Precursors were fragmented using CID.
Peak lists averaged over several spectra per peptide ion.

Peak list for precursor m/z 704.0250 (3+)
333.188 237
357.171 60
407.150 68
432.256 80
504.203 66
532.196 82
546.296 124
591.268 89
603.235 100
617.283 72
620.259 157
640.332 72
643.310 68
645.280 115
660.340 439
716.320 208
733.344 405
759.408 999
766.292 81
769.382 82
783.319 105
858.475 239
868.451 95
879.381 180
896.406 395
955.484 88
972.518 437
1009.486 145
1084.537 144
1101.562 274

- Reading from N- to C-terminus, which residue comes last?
  Lysine (K)

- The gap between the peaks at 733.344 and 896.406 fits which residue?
  Gap of 163.062 observed, consistent with residue mass 163.063 for tyrosine (Y).

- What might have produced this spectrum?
  IAYENAAYIENVVNNVWK
Match confidence: very strong, 99%

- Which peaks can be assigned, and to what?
  y2 at 333.188; internal IEN at 357.171; internal YEN at 407.150; y3 at 432.256; y4 at 546.296; b5 at 591.268; y5-NH3 at 643.310; b6-NH3 at 645.280; y5 at 660.340; b7-NH3 at 716.320; b7 at 733.344; y6 at 759.408; y7 at 858.475; b8-NH3 at 879.381; b8 at 896.406; y8-NH3 at 955.484; y8 at 972.518; b9 at 1009.486; y9-NH3 at 1084.537; y9 at 1101.562

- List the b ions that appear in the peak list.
  b5, b7, b8 and b9.

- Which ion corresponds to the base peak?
  Ion y6 is the peak at m/z 759.408: the last 6 residues (VNNVWK), charge 1+.

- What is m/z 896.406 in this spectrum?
  That peak, m/z 896.406, is b8: the first 8 residues (IAYENAAY), charge 1+.